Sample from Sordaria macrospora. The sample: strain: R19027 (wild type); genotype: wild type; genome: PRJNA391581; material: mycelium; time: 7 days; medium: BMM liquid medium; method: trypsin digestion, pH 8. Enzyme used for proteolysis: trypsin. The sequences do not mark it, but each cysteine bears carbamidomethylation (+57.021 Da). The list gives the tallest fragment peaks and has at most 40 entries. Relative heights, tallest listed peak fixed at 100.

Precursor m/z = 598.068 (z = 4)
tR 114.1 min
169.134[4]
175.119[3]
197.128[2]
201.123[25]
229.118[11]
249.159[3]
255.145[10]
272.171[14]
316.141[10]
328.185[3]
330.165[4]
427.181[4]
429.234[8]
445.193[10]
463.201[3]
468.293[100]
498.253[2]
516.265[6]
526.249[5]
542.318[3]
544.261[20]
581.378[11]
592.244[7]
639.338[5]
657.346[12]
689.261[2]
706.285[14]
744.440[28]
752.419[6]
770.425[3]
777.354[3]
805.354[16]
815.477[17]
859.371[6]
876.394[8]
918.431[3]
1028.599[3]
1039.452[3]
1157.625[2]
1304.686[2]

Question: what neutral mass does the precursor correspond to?
2388.243 Da. Working: subtract the proton mass 1.00728 from the m/z, then multiply by 4.

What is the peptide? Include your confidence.
DLTDVIIPAM(+15.99)FENVAYIPVPR
Match confidence: firm, 99%
Could also be: -

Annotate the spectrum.
175.119 is y(1)+, 272.171 is y(2)+, 468.293 is y(4)+, 581.378 is y(5)+, 744.440 is y(6)+, 815.477 is y(7)+, 1157.625 is y(10)+, 229.118 is b(2)+, 330.165 is b(3)+, 445.193 is b(4)+, 544.261 is b(5)+, 657.346 is b(6)+, 770.425 is b(7)+, 255.145 is y(2)-NH3+, 427.181 is b(4)-H2O+, 526.249 is b(5)-H2O+, 639.338 is b(6)-H2O+, 752.419 is b(7)-H2O+, 201.123 is a(2)+, 516.265 is a(5)+, 169.134 is PV-CO internal, 197.128 is PV internal, 328.185 is DVI internal, 429.234 is LTDV internal, 463.201 is PAM(+15.99)F internal, 592.244 is PAM(+15.99)FE internal, 706.285 is PAM(+15.99)FEN internal

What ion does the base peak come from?
m/z: 468.293 | Ion: y(4)+ | Description: the last 4 residues (PVPR), charge 1+